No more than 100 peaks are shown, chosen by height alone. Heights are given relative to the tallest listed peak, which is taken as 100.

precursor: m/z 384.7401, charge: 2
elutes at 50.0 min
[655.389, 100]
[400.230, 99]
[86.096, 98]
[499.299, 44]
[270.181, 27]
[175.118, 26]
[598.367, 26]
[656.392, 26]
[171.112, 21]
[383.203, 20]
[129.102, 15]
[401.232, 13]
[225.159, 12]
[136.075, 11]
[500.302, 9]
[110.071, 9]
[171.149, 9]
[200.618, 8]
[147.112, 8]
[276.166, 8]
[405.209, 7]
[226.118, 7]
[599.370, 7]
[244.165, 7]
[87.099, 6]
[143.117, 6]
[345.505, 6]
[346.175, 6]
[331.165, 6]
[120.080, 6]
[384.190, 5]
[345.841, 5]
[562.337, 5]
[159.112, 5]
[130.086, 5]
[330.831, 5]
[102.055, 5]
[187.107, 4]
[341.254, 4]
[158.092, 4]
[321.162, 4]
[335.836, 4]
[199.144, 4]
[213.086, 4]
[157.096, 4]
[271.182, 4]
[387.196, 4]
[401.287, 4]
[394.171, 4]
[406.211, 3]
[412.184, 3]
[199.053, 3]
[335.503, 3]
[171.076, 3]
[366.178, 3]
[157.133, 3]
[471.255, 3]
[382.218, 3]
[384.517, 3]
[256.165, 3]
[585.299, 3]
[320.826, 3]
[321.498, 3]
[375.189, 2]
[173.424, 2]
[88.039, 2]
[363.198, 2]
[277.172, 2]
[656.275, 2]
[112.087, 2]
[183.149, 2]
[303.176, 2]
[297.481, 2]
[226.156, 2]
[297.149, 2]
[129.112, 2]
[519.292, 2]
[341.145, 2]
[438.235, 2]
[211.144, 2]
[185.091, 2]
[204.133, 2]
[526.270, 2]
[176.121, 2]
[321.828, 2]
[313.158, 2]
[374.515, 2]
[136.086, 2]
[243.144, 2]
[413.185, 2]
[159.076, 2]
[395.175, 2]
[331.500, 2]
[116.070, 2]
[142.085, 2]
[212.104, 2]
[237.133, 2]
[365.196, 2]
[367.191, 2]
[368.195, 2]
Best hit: IGVVPQR - 99%
Chemical formula: C34H61N11O9 | Theoretical neutral mass: 767.4654 Da | Neutral mass: 767.466 Da | Residues the ladder does not order: none
Marked peaks: 175.118 (y1 +R), 303.176 (y2 +Q), 400.230 (y3 +P), 499.299 (y4 +V), 598.367 (y5 +V), 655.389 (y6 +G), 171.112 (b2 +IG), 270.181 (b3 +V), 158.092 (y1-NH3), 382.218 (y3-H2O), 143.117 (a2), 129.102 (GV-CO internal), 157.096 (GV internal), 171.149 (VV-CO internal), 199.144 (VV internal), 226.118 (PQ internal), 256.165 (GVV internal), 86.096 (immonium L/I), 112.087 (immonium R-NH3), 129.112 (immonium R), 87.099 (immonium L/I iso1), 176.121 (y1 iso1), 271.182 (b3 iso1), 401.232 (y3 iso1), 500.302 (y4 iso1), 599.370 (y5 iso1), 656.392 (y6 iso1)

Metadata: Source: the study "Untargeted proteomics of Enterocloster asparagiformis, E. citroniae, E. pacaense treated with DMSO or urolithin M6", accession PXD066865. Sample conditions: material: cell lysate; treatment: vehicle (DMSO); time: 4 h. The protein sample was treated with trypsin for digestion. For these measurements the instrument was Orbitrap Fusion.